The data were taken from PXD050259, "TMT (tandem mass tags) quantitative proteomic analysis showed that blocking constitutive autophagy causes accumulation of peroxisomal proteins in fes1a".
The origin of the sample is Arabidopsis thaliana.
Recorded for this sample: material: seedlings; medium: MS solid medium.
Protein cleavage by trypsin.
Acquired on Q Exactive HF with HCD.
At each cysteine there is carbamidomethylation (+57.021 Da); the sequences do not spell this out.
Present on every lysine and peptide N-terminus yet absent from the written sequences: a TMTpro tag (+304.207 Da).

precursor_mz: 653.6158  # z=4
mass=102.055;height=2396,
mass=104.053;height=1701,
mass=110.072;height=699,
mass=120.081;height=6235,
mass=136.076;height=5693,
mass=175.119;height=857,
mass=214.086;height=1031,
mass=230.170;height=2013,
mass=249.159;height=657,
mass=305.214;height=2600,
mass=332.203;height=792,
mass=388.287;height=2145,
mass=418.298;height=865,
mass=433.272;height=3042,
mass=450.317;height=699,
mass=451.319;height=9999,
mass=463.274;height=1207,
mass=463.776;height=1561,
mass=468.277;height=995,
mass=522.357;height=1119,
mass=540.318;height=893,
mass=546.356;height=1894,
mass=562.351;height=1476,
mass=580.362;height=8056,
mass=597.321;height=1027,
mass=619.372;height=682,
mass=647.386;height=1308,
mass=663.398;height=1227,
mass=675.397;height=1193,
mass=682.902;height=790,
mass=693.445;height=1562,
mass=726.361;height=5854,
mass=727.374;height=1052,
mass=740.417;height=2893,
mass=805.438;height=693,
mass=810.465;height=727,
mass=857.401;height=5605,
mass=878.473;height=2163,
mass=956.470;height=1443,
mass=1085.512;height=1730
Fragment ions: 102.055 imm(E), 120.081 imm(F), 136.076 imm(Y), 305.214 whole tag, 433.272 b1+, 451.319 y1+, 546.356 b2+, 562.351 y2-H2O+, 580.362 y2+, 619.372 EGK internal, 647.386 b6++, 675.397 b3+, 682.902 b7++, 693.445 y3+, 740.417 b8++, 805.438 b9-NH3++, 878.473 b10++
Top candidate: QIEEGKADFEYLEK
Conf.: 99%
PTMs: only the fixed ones | Share of listed intensity explained: 59% | Backbone bonds with an ion: 10 of 13 | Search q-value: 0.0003 | Neutral mass: 2610.434 Da | Order not fixed by the main ion series: E4-K6, F9-E10